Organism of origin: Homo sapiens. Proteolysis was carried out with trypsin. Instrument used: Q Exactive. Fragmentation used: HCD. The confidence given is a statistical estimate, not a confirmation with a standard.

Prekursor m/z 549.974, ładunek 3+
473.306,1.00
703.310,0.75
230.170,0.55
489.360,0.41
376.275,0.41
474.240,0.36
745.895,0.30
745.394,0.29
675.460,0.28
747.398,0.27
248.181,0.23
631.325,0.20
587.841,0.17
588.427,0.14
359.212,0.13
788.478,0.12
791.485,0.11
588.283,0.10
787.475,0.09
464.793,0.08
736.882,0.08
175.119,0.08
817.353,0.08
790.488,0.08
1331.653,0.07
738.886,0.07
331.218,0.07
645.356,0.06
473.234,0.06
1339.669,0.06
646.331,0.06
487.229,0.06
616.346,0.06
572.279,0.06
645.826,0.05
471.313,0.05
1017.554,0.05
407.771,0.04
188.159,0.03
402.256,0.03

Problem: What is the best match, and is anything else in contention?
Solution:
1) (+229.16)-EDNDNRSVLK(+229.16) [99%]

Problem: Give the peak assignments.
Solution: 230.170 -> whole tag | 331.218 -> a1 | 359.212 -> b1 | 376.275 -> y1 | 407.771 -> y5-NH3²⁺ | 464.793 -> y6-NH3²⁺ | 473.306 -> y6²⁺ | 474.240 -> b2 | 487.229 -> b6²⁺ | 489.360 -> y2 | 587.841 -> y8²⁺ | 588.283 -> b3 | 588.427 -> y3 | 645.356 -> y9²⁺ | 675.460 -> y4 | 703.310 -> b4 | 817.353 -> b5

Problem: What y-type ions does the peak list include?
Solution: y1, y2, y3, y4, y6, y8 and y9.

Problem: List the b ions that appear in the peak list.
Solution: b1, b2, b3, b4, b5 and b6.

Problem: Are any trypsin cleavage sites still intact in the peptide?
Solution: Missed cleavage count: 1; located after R6.

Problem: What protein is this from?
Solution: Carbonic anhydrase 1 (CA1, P00915), residues 72 to 81.